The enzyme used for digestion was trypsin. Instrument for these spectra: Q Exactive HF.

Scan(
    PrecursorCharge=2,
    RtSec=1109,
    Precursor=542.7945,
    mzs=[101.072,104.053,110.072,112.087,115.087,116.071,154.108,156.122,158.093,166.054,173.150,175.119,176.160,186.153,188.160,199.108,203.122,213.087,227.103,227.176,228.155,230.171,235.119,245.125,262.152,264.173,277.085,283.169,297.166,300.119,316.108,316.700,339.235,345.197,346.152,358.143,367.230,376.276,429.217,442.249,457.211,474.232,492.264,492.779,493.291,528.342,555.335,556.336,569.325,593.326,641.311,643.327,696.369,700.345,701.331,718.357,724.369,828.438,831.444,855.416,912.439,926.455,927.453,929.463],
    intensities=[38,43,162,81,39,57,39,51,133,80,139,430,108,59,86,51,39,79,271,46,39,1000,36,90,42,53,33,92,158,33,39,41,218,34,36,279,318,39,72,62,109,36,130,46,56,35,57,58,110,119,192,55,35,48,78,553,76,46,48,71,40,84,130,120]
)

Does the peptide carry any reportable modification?
Yes. Modification entry: a TMT 6/10/11-plex tag on the N-terminus.

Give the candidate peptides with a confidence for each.
[+229.1629]-HPEMVSR - near certain, 99%

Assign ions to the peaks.
intact tag = 230.171; y6 = 718.357; y1 = 175.119; b1 = 367.230; internal PEM = 358.143; a1 = 339.235; imm(H) = 110.072; y1-NH3 = 158.093; y4 = 492.264; b3 = 593.326; internal PEMV = 457.211; y2-NH3 = 245.125; imm(R-NH3) = 112.087; y6-NH3 = 701.331; b4 = 724.369; y6-H2O = 700.345; imm(M) = 104.053; y2 = 262.152; a4 = 696.369

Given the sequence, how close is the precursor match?
The m/z should be 542.7922 in theory, so the error is +4.3 ppm.

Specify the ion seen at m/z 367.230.
m/z 367.230 represents b1, namely the first residue (H), charge 1+.